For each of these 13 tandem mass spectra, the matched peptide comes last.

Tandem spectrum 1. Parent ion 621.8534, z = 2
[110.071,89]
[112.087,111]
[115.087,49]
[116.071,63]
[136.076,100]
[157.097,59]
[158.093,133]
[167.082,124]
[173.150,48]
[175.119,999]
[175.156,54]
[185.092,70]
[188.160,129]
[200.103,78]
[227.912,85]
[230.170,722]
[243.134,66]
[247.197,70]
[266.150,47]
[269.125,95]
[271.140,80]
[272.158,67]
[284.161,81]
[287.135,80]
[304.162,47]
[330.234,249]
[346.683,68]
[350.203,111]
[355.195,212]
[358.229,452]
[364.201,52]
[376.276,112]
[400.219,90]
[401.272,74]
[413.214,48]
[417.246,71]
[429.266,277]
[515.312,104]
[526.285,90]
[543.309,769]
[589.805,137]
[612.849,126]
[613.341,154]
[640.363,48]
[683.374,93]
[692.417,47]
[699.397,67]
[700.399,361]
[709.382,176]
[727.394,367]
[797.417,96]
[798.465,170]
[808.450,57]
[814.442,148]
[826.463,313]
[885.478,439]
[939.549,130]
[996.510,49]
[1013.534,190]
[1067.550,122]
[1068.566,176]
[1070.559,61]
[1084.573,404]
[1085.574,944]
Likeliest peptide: (+229.16)-QANPSVLER
Conf.: confident
Peak assignments: y1+ 175.119 | b3+ 543.309 | whole tag 230.170 | b1+ 358.229 | y8+ 885.478 | b5+ 727.394 | y6+ 700.399 | b6+ 826.463 | b2+ 429.266 | a1+ 330.234 | b5-H2O+ 709.382 | a6+ 798.465 | parent-NH3++ 613.341 | y7+ 814.442 | y1-NH3+ 158.093 | b7+ 939.549 | parent-H2O++ 612.849 | PS-H2O internal 167.082 | immonium R-NH3 112.087 | a3+ 515.312 | y7-NH3+ 797.417 | y6-NH3+ 683.374 | y3-NH3+ 400.219 | b3-NH3+ 526.285 | PSV internal 284.161 | y2-NH3+ 287.135 | a2+ 401.272 | y3+ 417.246 | PS internal 185.092 | a5+ 699.397 | LE internal 243.134 | PS-CO internal 157.097 | b6-H2O+ 808.450 | b4+ 640.363 | PSV-H2O internal 266.150 | y2+ 304.162

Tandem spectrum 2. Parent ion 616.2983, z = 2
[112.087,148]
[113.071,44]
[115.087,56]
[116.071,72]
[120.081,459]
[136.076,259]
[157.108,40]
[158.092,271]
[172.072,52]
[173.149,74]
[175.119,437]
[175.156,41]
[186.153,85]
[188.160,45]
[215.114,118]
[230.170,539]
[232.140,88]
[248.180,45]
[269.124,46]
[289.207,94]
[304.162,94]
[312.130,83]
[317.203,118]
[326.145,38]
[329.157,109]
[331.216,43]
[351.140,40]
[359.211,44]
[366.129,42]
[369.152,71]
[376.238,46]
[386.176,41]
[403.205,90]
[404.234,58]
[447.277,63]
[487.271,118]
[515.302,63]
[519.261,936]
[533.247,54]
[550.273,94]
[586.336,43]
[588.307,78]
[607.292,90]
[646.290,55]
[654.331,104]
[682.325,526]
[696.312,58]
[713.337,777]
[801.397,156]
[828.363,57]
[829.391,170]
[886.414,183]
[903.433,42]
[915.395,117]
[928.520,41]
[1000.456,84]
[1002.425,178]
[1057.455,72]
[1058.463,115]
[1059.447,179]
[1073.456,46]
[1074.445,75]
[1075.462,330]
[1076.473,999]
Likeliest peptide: (+229.16)-SSDYFGNGR
Conf.: confident
Peak assignments: b3+ 519.261 | y6+ 713.337 | whole tag 230.170 | b4+ 682.325 | immonium F 120.081 | y1+ 175.119 | y1-NH3+ 158.092 | immonium Y 136.076 | b6+ 886.414 | b5+ 829.391 | a5+ 801.397 | immonium R-NH3 112.087 | y2-NH3+ 215.114 | b1+ 317.203 | y8+ 915.395 | y3-NH3+ 329.157 | a4+ 654.331 | y5+ 550.273 | a1+ 289.207 | parent-H2O++ 607.292 | y4+ 403.205 | y2+ 232.140 | b7+ 1000.456 | b2+ 404.234 | y6-NH3+ 696.312 | y7+ 828.363 | y5-NH3+ 533.247 | GN internal 172.072 | a2+ 376.238 | SDY internal 366.129 | y4-NH3+ 386.176 | y1-H2O+ 157.108

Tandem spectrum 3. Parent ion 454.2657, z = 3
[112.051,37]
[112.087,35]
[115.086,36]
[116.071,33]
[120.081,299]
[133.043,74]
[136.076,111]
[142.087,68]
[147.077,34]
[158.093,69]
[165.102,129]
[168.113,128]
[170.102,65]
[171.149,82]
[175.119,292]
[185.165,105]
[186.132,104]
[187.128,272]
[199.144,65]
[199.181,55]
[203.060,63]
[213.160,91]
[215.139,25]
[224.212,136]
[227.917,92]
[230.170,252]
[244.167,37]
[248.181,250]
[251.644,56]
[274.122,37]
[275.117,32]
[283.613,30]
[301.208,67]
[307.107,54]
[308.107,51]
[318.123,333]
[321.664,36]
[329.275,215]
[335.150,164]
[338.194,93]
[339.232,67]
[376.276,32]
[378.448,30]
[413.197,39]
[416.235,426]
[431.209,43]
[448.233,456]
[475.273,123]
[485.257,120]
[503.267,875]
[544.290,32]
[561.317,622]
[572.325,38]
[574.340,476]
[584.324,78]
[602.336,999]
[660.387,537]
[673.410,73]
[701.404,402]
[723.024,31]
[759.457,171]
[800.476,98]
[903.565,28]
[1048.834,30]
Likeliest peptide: (+229.16)-ADSVVVLLC(+57.02)R
Conf.: confident
Peak assignments: b4+ 602.336 | b3+ 503.267 | y4+ 561.317 | y5+ 660.387 | a4+ 574.340 | y3+ 448.233 | b2+ 416.235 | b5+ 701.404 | y2-NH3+ 318.123 | y1+ 175.119 | whole tag 230.170 | y6+ 759.457 | y2+ 335.150 | a3+ 475.273 | b3-H2O+ 485.257 | VL-CO internal 185.165 | b6+ 800.476 | VL internal 213.160 | VV-CO internal 171.149 | b4-H2O+ 584.324 | immonium C(cam) 133.043 | a5+ 673.410 | y1-NH3+ 158.093 | b1+ 301.208 | VV internal 199.144 | y3-NH3+ 431.209 | LC(+57.02) internal 274.122 | immonium R-NH3 112.087 | y4-NH3+ 544.290

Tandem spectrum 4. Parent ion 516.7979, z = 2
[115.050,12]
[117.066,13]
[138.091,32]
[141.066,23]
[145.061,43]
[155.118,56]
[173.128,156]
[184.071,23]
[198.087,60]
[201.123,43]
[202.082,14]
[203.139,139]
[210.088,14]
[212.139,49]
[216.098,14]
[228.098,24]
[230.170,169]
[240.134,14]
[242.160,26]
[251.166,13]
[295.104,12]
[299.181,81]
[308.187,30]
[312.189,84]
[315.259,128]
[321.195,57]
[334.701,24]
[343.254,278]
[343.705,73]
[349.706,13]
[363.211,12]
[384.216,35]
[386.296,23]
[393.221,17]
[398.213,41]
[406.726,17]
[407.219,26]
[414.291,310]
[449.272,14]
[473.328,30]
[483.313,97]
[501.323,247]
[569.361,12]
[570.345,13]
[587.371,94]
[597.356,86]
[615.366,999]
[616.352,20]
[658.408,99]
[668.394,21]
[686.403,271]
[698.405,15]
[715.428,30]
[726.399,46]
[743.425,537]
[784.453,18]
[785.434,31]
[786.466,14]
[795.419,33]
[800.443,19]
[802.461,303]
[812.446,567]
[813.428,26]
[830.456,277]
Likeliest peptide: (+229.16)-IASNAGSIA
Conf.: confident
Peak assignments: b4+ 615.366 | b7-H2O+ 812.446 | b6+ 743.425 | b2+ 414.291 | a7+ 802.461 | b1+ 343.254 | b7+ 830.456 | b5+ 686.403 | b3+ 501.323 | whole tag 230.170 | SI-CO internal 173.128 | y2+ 203.139 | a1+ 315.259 | a5+ 658.408 | b3-H2O+ 483.313 | a4+ 587.371 | b4-H2O+ 597.356 | AGS-H2O internal 198.087 | b6-NH3+ 726.399 | GS internal 145.061 | SI internal 201.123 | a6+ 715.428 | a3+ 473.328 | b7-NH3+ 813.428 | SN-H2O internal 184.071 | a2+ 386.296 | b5-H2O+ 668.394 | SN internal 202.082 | AGS internal 216.098 | GS-CO internal 117.066

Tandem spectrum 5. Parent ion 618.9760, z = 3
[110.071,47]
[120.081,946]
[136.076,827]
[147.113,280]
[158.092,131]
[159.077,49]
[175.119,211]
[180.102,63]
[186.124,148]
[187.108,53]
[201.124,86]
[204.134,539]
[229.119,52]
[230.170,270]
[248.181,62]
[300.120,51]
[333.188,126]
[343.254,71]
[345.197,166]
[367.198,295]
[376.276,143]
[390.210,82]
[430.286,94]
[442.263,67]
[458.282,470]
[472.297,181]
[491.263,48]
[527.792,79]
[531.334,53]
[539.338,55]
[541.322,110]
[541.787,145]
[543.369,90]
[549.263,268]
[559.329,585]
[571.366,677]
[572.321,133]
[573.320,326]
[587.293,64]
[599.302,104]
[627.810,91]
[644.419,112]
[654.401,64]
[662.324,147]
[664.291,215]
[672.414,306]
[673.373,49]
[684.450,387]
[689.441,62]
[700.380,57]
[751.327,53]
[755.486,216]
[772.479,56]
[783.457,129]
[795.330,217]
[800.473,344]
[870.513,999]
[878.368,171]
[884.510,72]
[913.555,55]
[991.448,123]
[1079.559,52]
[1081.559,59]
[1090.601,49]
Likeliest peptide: (+229.16)-IESIQLM(+15.99)MDSETGR
Conf.: confident
Peak assignments: b3+ 559.329 | b5+ 800.473 | b4+ 672.414 | whole tag 230.170 | y5+ 549.263 | y7+ 795.330 | y6+ 664.291 | y1+ 175.119 | b2+ 472.297 | y8-CH4SO+ 878.368 | y1-NH3+ 158.092 | y3+ 333.188 | y9-CH4SO+ 991.448 | a4+ 644.419 | b3-H2O+ 541.322 | b1+ 343.254 | SIQL internal 442.263 | b4-H2O+ 654.401 | a5+ 772.479 | b6+ 913.555 | a3+ 531.334

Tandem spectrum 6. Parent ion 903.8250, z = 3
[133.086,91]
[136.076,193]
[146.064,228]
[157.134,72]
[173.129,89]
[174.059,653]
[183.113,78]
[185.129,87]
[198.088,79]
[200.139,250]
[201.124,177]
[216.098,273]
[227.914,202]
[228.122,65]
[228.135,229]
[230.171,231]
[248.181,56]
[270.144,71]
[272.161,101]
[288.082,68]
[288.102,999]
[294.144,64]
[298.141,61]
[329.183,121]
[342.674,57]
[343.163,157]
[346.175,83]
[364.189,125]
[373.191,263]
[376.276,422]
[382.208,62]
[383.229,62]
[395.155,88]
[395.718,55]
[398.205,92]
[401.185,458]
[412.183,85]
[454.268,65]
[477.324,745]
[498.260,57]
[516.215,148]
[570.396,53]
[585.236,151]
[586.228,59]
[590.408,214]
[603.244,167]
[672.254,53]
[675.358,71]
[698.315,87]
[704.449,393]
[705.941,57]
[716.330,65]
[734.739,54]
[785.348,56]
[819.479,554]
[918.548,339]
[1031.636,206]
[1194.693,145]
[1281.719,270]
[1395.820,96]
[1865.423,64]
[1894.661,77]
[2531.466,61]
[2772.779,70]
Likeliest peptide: (+42.01)-MNLDSLSLALSQISYLVDNLTK(+229.16)
Conf.: confident
Peak assignments: b2+ 288.102 | y2+ 477.324 | b1+ 174.059 | y5+ 819.479 | b3+ 401.185 | y1+ 376.276 | y4+ 704.449 | y6+ 918.548 | SQ internal 216.098 | y9+ 1281.719 | a3+ 373.191 | NL-CO internal 200.139 | whole tag 230.171 | NL internal 228.135 | a1+ 146.064 | y3+ 590.408 | y7+ 1031.636 | immonium Y 136.076 | SL internal 201.124 | b5+ 603.244 | NLD internal 343.163 | b5-H2O+ 585.236 | b4+ 516.215 | y8+ 1194.693 | ISY internal 364.189 | LSQ internal 329.183 | SLA internal 272.161 | SL-CO internal 173.129 | LA internal 185.129 | b6-H2O+ 698.315 | ISY-H2O internal 346.175 | SQ-H2O internal 198.088 | SL-H2O internal 183.113 | LA-CO internal 157.134 | b6+ 716.330 | b7-H2O+ 785.348

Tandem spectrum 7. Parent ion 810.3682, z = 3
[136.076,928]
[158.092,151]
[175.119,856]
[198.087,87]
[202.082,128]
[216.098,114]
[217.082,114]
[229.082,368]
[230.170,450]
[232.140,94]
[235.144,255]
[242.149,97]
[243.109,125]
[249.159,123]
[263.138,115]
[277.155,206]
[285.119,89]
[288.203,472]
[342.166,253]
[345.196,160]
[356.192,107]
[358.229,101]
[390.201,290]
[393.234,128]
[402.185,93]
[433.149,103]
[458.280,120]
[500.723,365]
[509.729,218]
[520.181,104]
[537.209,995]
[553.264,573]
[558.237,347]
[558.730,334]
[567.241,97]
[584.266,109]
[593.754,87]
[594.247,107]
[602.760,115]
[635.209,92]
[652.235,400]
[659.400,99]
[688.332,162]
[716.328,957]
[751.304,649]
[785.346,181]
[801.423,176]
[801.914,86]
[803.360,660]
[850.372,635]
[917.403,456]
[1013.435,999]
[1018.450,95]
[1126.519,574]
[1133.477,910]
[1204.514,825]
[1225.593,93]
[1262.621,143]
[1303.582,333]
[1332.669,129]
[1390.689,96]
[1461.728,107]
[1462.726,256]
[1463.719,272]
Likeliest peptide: (+229.16)-C(+57.02)YYSNTDAVIYVVDSC(+57.02)DR
Conf.: confident
Peak assignments: y8+ 1013.435 | y4+ 537.209 | b3+ 716.328 | immonium Y 136.076 | b7+ 1133.477 | y1+ 175.119 | b8+ 1204.514 | b4+ 803.360 | y6+ 751.304 | y7+ 850.372 | y9+ 1126.519 | b2+ 553.264 | b5+ 917.403 | whole tag 230.170 | y5+ 652.235 | b9+ 1303.582 | b1+ 390.201 | YV-CO internal 235.144 | IY internal 277.155 | b4-H2O+ 785.346 | a3+ 688.332 | y1-NH3+ 158.092 | SN internal 202.082 | IY-CO internal 249.159 | YV internal 263.138 | NT internal 216.098 | y3-NH3++ 217.082 | y4-NH3+ 520.181 | y3-NH3+ 433.149 | b6+ 1018.450 | y10+ 1225.593 | y5-NH3+ 635.209 | NT-H2O internal 198.087

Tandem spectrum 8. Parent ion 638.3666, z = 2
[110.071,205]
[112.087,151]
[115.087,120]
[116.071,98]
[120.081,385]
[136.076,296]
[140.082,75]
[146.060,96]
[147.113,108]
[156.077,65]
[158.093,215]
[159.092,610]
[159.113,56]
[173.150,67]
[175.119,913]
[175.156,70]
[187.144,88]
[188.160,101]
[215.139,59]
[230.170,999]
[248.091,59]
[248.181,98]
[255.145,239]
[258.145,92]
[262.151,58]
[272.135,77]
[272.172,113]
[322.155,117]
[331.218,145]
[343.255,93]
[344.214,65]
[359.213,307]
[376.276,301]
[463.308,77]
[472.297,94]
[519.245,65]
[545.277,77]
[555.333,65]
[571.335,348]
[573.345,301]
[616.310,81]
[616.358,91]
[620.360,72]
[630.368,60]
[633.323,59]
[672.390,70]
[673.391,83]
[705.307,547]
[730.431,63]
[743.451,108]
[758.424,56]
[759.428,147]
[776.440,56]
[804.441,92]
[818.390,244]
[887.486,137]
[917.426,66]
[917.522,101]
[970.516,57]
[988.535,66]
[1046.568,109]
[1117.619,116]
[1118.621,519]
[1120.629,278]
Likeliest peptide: (+229.16)-EITWQTLR
Conf.: confident
Peak assignments: whole tag 230.170 | y1+ 175.119 | immonium W 159.092 | b1+ 359.213 | b3+ 573.345 | y1-NH3+ 158.093 | immonium R-NH3 112.087 | b4+ 759.428 | a1+ 331.218 | b5+ 887.486 | y7+ 917.522 | b2+ 472.297 | y6+ 804.441 | b6+ 988.535 | b3-H2O+ 555.333 | b6-H2O+ 970.516

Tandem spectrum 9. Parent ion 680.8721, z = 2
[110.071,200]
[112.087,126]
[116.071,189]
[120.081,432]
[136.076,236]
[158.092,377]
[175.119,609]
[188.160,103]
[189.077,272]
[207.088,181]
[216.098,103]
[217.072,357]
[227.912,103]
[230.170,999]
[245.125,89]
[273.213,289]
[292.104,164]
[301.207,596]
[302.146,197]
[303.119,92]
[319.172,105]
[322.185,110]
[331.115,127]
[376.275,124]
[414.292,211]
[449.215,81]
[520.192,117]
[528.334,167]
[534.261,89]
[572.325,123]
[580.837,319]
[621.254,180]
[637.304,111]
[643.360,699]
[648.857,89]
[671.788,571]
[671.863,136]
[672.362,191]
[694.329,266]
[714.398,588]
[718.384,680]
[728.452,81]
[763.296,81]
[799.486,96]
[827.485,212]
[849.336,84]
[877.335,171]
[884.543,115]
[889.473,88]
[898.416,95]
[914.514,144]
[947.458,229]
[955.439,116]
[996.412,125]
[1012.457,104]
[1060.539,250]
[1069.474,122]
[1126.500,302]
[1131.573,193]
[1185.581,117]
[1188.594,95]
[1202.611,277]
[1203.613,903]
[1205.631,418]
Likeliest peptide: (+229.16)-AINDAISQSGR
Conf.: confident
Peak assignments: whole tag 230.170 | b4+ 643.360 | y7+ 718.384 | y1+ 175.119 | b1+ 301.207 | b5+ 714.398 | y1-NH3+ 158.092 | a1+ 273.213 | y10+ 1060.539 | y9+ 947.458 | b6+ 827.485 | b2+ 414.292 | y3-NH3+ 302.146 | parent-NH3++ 672.362 | b3+ 528.334 | b7+ 914.514 | parent-H2O++ 671.863 | immonium R-NH3 112.087 | y3+ 319.172 | a6+ 799.486 | y5+ 534.261

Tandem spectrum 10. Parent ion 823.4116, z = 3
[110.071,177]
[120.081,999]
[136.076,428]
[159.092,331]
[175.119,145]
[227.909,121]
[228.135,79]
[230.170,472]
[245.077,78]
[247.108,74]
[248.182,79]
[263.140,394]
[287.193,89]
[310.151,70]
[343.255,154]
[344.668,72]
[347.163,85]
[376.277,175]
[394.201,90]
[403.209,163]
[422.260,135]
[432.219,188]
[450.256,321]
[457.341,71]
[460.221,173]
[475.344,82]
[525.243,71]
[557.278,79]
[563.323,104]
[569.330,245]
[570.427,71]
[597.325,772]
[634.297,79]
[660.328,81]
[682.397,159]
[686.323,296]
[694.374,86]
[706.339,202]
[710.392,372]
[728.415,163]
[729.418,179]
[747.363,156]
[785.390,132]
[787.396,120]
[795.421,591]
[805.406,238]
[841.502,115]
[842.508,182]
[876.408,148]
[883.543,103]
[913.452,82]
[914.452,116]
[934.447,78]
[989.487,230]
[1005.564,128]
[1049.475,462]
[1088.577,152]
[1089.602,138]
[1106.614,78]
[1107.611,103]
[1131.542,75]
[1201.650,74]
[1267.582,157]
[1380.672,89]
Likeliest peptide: (+229.16)-QSC(+57.02)TVEDFALVLESIDQER
Conf.: confident
Peak assignments: immonium F 120.081 | whole tag 230.170 | b7+ 1049.475 | b5+ 805.406 | y8+ 989.487 | b4+ 706.339 | y3+ 432.219 | b9+ 1267.582 | y6+ 747.363 | y7+ 876.408 | y1+ 175.119 | b5-H2O+ 787.396 | b10+ 1380.672 | y5+ 660.328 | b6+ 934.447 | y10+ 1201.650

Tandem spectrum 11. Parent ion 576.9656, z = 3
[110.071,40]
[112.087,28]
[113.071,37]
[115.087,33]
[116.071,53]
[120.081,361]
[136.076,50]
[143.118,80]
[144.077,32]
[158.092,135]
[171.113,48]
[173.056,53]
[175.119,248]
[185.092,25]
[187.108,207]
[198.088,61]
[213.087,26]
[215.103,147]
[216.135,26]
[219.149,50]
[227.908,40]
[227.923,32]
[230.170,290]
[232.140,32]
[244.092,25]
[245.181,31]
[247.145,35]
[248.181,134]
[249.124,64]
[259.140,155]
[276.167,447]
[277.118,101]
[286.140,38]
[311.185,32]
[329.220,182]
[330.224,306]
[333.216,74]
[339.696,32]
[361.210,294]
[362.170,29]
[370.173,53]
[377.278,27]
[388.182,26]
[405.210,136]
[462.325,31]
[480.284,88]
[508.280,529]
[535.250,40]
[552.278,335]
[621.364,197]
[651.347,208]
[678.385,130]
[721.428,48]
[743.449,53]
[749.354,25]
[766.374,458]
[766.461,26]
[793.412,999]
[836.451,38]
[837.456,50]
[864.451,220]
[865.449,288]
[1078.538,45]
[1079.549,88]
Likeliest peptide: (+229.16)-MFLGDAVDVFETR
Conf.: confident
Peak assignments: b5+ 793.412 | b2+ 508.280 | y6+ 766.374 | y2+ 276.167 | immonium F 120.081 | y4+ 552.278 | b1+ 361.210 | whole tag 230.170 | y7+ 865.449 | y1+ 175.119 | b6+ 864.451 | y5+ 651.347 | VD-CO internal 187.108 | b3+ 621.364 | y2-NH3+ 259.140 | VD internal 215.103 | y3+ 405.210 | y1-NH3+ 158.092 | b4+ 678.385 | FE internal 277.118 | a2+ 480.284 | LG-CO internal 143.118 | a1+ 333.216 | FE-CO internal 249.124 | GD internal 173.056 | VF-CO internal 219.149 | LG internal 171.113 | b8+ 1078.538 | y4-NH3+ 535.250 | a6+ 836.451 | LGD internal 286.140 | VF internal 247.145 | DVF internal 362.170 | immonium R-NH3 112.087 | y3-NH3+ 388.182 | y6-NH3+ 749.354 | GDA internal 244.092

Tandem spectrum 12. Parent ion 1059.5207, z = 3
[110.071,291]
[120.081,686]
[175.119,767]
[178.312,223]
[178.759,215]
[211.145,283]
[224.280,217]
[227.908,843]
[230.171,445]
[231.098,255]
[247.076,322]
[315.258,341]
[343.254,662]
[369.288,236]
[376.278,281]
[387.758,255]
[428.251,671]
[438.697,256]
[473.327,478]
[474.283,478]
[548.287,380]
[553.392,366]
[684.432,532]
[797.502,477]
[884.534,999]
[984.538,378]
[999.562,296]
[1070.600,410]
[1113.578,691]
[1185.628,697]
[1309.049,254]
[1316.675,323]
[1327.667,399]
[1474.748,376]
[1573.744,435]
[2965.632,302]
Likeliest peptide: (+229.16)-IPLMNGEEVDM(+15.99)DLSAMDADSPLLWIR
Conf.: probable
Other possibilities: (+229.16)-IPLMNGEEVDMDLSAM(+15.99)DADSPLLWIR (unlikely)
Peak assignments (best match): y7+ 884.534 | y1+ 175.119 | y10+ 1185.628 | b8+ 1113.578 | b1+ 343.254 | b4+ 684.432 | y3+ 474.283 | y6+ 797.502 | whole tag 230.171 | y9+ 1070.600 | b10+ 1327.667 | b7+ 984.538 | y13+ 1474.748 | b3+ 553.392 | a1+ 315.258 | y11+ 1316.675 | MD internal 247.076 | y8+ 999.562 | PL internal 211.145

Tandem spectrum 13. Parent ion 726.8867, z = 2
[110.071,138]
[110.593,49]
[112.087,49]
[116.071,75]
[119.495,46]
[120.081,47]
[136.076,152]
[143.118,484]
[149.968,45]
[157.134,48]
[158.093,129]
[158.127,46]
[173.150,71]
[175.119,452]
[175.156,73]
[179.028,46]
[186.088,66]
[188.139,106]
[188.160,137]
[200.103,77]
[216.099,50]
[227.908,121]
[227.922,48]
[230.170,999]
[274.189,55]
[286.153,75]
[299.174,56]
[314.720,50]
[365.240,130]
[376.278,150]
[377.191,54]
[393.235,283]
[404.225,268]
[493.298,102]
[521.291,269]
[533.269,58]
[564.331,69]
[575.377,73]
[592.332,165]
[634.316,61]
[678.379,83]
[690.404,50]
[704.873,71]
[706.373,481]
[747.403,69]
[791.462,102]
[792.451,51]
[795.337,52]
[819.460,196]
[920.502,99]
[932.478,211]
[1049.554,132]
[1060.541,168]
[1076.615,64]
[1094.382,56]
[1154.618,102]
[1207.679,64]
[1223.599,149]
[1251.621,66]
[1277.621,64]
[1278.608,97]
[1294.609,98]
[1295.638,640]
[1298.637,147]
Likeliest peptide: (+229.16)-YQANITETQR
Conf.: confident
Peak assignments: whole tag 230.170 | b4+ 706.373 | y1+ 175.119 | b1+ 393.235 | b2+ 521.291 | y3+ 404.225 | y8+ 932.478 | b5+ 819.460 | y9+ 1060.541 | b3+ 592.332 | immonium Y 136.076 | b7+ 1049.554 | a1+ 365.240 | y1-NH3+ 158.093 | a2+ 493.298 | a5+ 791.462 | b6+ 920.502 | a4+ 678.379 | QA internal 200.103 | y2-NH3+ 286.153 | y6+ 747.403 | a3+ 564.331 | AN internal 186.088 | y5+ 634.316 | y4+ 533.269 | ANI internal 299.174 | immonium R-NH3 112.087

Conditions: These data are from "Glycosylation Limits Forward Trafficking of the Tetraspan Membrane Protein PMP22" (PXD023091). The material is from Homo sapiens. Sample conditions: strain: HEK293; material: cell lysate; treatment: anti-myc co-immunoprecipitation (PMP22 bait); extract: anti-myc immunoprecipitate; method: TMT 6-plex, MudPIT LC-MS/MS. Digestion enzyme: trypsin. The data were collected using HCD fragmentation.